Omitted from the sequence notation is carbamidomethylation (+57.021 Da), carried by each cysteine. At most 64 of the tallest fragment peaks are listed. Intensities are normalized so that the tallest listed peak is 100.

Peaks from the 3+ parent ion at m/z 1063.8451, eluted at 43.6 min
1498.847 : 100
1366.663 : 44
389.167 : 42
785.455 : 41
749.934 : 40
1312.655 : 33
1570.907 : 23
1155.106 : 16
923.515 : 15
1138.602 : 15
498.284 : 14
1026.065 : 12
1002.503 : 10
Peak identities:
y13 1498.847
y13++ 749.934
y14++ +A 785.455
y16++ +YI 923.515
Proposed peptide: (pyro)-QYNLDNM(ox)M(ox)DGFYIAPAFMDKLVVHITK [0.60]

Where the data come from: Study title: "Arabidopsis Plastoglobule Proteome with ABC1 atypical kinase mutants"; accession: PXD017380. This sample is of Arabidopsis thaliana origin. The sample: strain: Col-0; time: 2.5 weeks growth; medium: soil, 16 hour photoperiod. The proteins were cleaved with trypsin. The instrument used was Q Exactive.